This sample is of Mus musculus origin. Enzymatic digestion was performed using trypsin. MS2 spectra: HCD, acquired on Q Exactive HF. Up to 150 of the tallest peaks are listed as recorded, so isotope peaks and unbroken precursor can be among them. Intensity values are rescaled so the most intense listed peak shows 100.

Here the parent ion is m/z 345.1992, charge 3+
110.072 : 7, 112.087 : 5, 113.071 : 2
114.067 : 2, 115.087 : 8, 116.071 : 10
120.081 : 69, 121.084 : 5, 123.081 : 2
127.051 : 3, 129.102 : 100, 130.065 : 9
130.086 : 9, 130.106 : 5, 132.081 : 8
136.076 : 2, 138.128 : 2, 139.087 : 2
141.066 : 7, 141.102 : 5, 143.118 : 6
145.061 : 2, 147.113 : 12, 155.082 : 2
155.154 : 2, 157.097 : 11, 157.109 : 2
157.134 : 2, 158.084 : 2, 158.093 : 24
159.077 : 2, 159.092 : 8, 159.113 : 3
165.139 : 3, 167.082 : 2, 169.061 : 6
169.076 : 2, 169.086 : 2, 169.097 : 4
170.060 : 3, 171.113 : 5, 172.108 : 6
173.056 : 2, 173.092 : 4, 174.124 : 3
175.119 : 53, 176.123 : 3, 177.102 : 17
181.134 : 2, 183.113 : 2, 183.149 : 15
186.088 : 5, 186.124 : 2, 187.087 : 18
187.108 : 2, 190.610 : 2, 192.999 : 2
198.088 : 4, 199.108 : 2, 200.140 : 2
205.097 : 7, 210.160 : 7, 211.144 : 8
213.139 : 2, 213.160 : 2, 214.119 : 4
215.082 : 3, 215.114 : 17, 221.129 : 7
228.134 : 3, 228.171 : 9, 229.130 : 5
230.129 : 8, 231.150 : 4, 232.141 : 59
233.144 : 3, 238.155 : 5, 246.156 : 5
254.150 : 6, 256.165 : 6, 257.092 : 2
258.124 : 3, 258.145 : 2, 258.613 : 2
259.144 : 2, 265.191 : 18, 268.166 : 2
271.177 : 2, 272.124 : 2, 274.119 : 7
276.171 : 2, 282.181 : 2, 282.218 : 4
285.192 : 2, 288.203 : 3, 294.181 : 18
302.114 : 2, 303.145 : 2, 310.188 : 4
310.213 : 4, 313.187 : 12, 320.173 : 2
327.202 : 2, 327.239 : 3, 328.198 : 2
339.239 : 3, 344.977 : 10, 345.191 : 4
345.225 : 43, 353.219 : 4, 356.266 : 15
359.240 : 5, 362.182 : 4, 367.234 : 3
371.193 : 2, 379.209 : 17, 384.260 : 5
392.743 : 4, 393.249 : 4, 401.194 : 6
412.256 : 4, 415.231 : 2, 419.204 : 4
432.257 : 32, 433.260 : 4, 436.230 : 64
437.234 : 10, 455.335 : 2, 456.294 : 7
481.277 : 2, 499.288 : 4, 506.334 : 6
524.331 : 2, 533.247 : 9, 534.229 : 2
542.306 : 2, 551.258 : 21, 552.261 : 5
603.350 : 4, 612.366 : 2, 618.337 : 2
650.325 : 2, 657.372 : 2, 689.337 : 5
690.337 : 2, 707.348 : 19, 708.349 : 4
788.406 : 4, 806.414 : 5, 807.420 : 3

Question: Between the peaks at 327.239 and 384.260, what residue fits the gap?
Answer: The gap comes to 57.021. The residue that fits is glycine (G), residue mass 57.021.

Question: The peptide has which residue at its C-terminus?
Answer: R (arginine).

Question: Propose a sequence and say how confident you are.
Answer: VKVGVN(deam)GFGR
Assignment confidence: high, 95%

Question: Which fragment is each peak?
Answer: 175.119 [y1], 232.141 [y2], 379.209 [y3], 436.230 [y4], 551.258 [y5], 650.325 [y6], 707.348 [y7], 806.414 [y8], 228.171 [b2], 327.239 [b3], 384.260 [b4], 157.109 [y1-H2O], 158.093 [y1-NH3], 215.114 [y2-NH3], 362.182 [y3-NH3], 419.204 [y4-NH3], 534.229 [y5-NH3], 210.160 [b2-H2O], 211.144 [b2-NH3], 310.213 [b3-NH3], 367.234 [b4-NH3], 356.266 [a4], 129.102 [int(VG-CO)], 145.061 [int(N(deam)G-CO)], 157.097 [int(VG)], 173.056 [int(N(deam)G)], 177.102 [int(GF-CO)], 205.097 [int(GF)], 256.165 [int(VGV)], 272.124 [int(GVN(deam))], 285.192 [int(KVG)], 371.193 [int(VGVN(deam))], 112.087 [imm(R-NH3)], 120.081 [imm(F)], 121.084 [imm(F) M+1], 130.106 [int(VG-CO) M+1], 176.123 [y1 M+1], 233.144 [y2 M+1], 437.234 [y4 M+1], 552.261 [y5 M+1], 708.349 [y7 M+1], 807.420 [y8 M+1]

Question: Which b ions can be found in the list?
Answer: b2, b3 and b4.

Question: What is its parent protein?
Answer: Glyceraldehyde-3-phosphate dehydrogenase (Gapdh, P16858), residues 2 to 11 (not unique: other genes encoding it, 2).

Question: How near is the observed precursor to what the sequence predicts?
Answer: The calculated m/z comes out at 345.1978, for an error of +4.0 ppm.

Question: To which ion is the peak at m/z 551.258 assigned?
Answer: The peak at m/z 551.258 comes from y5, that is, the last 5 residues (NGFGR), charge 1+.